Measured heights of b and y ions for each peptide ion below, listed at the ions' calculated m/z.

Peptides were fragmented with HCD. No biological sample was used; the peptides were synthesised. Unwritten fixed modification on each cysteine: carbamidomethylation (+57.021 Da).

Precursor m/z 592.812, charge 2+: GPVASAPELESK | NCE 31
-----
147.113; I=35 <y1>
155.081; I=100 <b2>
234.145; I=15 <y2>
254.150; I=52 <b3>
325.187; I=27 <b4>
363.187; I=6 <y3>
412.219; I=11 <b5>
466.240; I=5 <y9(2+)>
476.271; I=10 <y4>
483.256; I=7 <b6>
564.301; I=21 <y11(2+)>
702.367; I=59 <y6>
773.404; I=28 <y7>
860.436; I=61 <y8>
931.473; I=71 <y9>
1030.542; I=17 <y10>
-----

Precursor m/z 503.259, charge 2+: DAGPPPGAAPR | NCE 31
-----
175.119; I=5 <y1>
187.071; I=14 <b2>
244.093; I=10 <b3>
272.172; I=3 <y2>
284.664; I=9 <y6(2+)>
333.190; I=40 <y7(2+)>
341.146; I=12 <b4>
343.209; I=2 <y3>
381.716; I=100 <y8(2+)>
410.227; I=17 <y9(2+)>
438.198; I=4 <b5>
471.267; I=4 <y5>
568.320; I=48 <y6>
665.373; I=90 <y7>
762.426; I=16 <y8>
819.447; I=11 <y9>
-----

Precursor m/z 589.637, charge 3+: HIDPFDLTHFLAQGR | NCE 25
-----
175.119; I=1 <y1>
232.140; I=1 <y2>
251.150; I=13 <b2>
360.199; I=1 <y3>
366.177; I=7 <b3>
414.727; I=10 <y7(2+)>
431.236; I=5 <y4>
465.251; I=3 <y8(2+)>
470.232; I=3 <b8(2+)>
521.793; I=8 <y9(2+)>
538.762; I=10 <b9(2+)>
544.320; I=9 <y5>
612.296; I=7 <b10(2+)>
652.841; I=1 <y11(2+)>
668.838; I=4 <b11(2+)>
691.389; I=10 <y6>
701.367; I=20 <y12(2+)>
725.325; I=6 <b6>
758.881; I=34 <y13(2+)>
768.386; I=100 <b13(2+)>
815.423; I=10 <y14(2+)>
828.448; I=6 <y7>
838.409; I=2 <b7>
929.495; I=2 <y8>
939.457; I=4 <b8>
1304.675; I=1 <y11>
-----

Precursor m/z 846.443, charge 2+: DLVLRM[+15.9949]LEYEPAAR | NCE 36
-----
175.119; I=59 <y1>
229.118; I=29 <b2>
246.156; I=3 <y2>
328.187; I=23 <b3>
414.246; I=100 <y4>
543.289; I=5 <y5>
597.372; I=11 <b5>
706.352; I=31 <y6>
835.394; I=20 <y7>
948.479; I=18 <y8>
986.534; I=4 <b8>
1278.640; I=4 <b10>
-----

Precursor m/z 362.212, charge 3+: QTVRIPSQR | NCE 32
-----
175.119; I=29 <y1>
230.114; I=1 <b2>
243.145; I=1 <b4(2+)>
244.135; I=11 <y4(2+)>
299.687; I=3 <b5(2+)>
303.178; I=9 <y2>
348.214; I=7 <b6(2+)>
378.727; I=15 <y6(2+)>
390.210; I=43 <y3>
391.730; I=1 <b7(2+)>
428.262; I=33 <y7(2+)>
455.759; I=3 <b8(2+)>
478.785; I=28 <y8(2+)>
485.283; I=4 <b4>
487.262; I=100 <y4>
598.367; I=5 <b5>
600.346; I=11 <y5>
695.420; I=12 <b6>
782.452; I=1 <b7>
-----

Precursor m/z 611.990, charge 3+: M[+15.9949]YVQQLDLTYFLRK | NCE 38
-----
147.113; I=8 <y1>
282.187; I=5 <y4(2+)>
303.214; I=15 <y2>
311.106; I=51 <b2>
363.719; I=9 <y5(2+)>
410.174; I=63 <b3>
414.242; I=9 <y6(2+)>
416.298; I=31 <y3>
470.784; I=8 <y7(2+)>
538.233; I=18 <b4>
563.366; I=77 <y4>
584.840; I=3 <y9(2+)>
666.292; I=18 <b5>
726.430; I=100 <y5>
762.433; I=2 <y12(2+)>
779.376; I=2 <b6>
827.477; I=98 <y6>
894.403; I=7 <b7>
940.561; I=53 <y7>
1055.588; I=61 <y8>
1168.672; I=28 <y9>
1296.731; I=13 <y10>
-----

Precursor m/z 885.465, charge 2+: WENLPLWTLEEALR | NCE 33
-----
175.119; I=13 <y1>
316.129; I=31 <b2>
359.240; I=9 <y3>
430.172; I=40 <b3>
488.283; I=5 <y4>
543.256; I=7 <b4>
831.457; I=18 <y7>
1017.536; I=15 <y8>
1130.620; I=8 <y9>
1227.673; I=100 <y10>
1340.757; I=4 <y11>
1454.800; I=10 <y12>
-----

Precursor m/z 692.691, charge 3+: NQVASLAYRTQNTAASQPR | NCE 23
-----
243.109; I=49 <b2>
272.172; I=1 <y2>
342.177; I=28 <b3>
400.230; I=1 <y3>
413.214; I=9 <b4>
422.717; I=1 <y8(2+)>
487.262; I=2 <y4>
500.246; I=2 <b5>
502.270; I=1 <b9(2+)>
537.270; I=1 <y10(2+)>
552.793; I=1 <b10(2+)>
558.299; I=4 <y5>
613.330; I=2 <b6>
615.321; I=6 <y11(2+)>
616.823; I=1 <b11(2+)>
629.337; I=4 <y6>
673.844; I=1 <b12(2+)>
696.853; I=20 <y12(2+)>
724.368; I=3 <b13(2+)>
730.384; I=3 <y7>
732.371; I=33 <y13(2+)>
759.887; I=1 <b14(2+)>
788.913; I=16 <y14(2+)>
795.405; I=1 <b15(2+)>
832.429; I=45 <y15(2+)>
838.921; I=1 <b16(2+)>
844.427; I=4 <y8>
847.431; I=2 <b8>
867.948; I=100 <y16(2+)>
917.482; I=76 <y17(2+)>
1003.532; I=1 <b9>
1073.533; I=1 <y10>
-----

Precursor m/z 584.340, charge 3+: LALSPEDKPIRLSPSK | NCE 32
-----
147.113; I=4 <y1>
185.128; I=38 <b2>
234.145; I=1 <y2>
298.213; I=7 <b3>
331.198; I=8 <y3>
385.245; I=5 <b4>
418.230; I=2 <y4>
449.279; I=2 <y8(2+)>
513.327; I=12 <y9(2+)>
531.314; I=1 <y5>
570.840; I=7 <y10(2+)>
611.340; I=2 <b6>
635.362; I=6 <y11(2+)>
683.888; I=100 <y12(2+)>
687.415; I=1 <y6>
710.912; I=1 <b13(2+)>
726.367; I=1 <b7>
727.404; I=63 <y13(2+)>
759.438; I=1 <b14(2+)>
783.946; I=37 <y14(2+)>
800.499; I=1 <y7>
802.954; I=1 <b15(2+)>
819.465; I=21 <y15(2+)>
897.552; I=17 <y8>
1025.647; I=5 <y9>
1064.599; I=1 <b10>
1140.674; I=3 <y10>
1269.716; I=1 <y11>
1366.769; I=1 <y12>
1453.801; I=1 <y13>
-----